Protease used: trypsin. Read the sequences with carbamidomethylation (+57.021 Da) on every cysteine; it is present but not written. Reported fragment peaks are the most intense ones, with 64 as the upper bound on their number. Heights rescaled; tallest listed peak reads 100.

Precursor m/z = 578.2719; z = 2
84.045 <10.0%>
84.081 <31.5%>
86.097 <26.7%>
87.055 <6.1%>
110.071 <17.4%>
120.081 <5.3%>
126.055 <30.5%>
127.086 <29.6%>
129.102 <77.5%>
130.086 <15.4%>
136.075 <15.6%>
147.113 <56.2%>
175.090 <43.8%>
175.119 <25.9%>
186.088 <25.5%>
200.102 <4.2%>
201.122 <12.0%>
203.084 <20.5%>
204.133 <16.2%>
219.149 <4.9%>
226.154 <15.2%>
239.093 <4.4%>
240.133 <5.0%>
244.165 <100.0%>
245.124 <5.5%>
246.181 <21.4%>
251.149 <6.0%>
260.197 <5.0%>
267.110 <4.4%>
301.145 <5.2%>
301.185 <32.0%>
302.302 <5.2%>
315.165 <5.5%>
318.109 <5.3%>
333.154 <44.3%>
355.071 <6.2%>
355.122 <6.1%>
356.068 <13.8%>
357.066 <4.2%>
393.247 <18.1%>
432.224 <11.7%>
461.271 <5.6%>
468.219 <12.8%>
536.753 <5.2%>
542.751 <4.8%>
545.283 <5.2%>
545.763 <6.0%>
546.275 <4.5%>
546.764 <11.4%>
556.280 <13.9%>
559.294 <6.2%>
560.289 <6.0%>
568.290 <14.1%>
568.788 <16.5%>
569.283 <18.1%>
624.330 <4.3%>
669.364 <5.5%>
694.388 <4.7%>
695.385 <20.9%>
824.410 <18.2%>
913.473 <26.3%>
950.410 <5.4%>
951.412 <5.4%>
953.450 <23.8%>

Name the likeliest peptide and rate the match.
AMEEAYKEGK
Estimated probability: 0.99

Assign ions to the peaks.
imm. E-H2O at 84.045; imm. K-NH3 at 84.081; y1-H2O at 129.102; y1-NH3 at 130.086; imm. Y at 136.075; y1 at 147.113; a2 at 175.090; b2 at 203.084; y2 at 204.133; y3-H2O at 315.165; y4 at 461.271; y8-H2O²⁺ at 468.219; y9²⁺ at 542.751; y5 at 624.330; y7 at 824.410; y8 at 953.450

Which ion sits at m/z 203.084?
The ion b2 gives the peak at m/z 203.084; it corresponds to the first 2 residues (AM), charge 1+.

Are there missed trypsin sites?
The enzyme failed to cut after K7, giving a count of 1.

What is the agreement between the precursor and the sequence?
By calculation the m/z is 578.2712, which means an error of +1.3 ppm.

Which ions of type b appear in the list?
b2.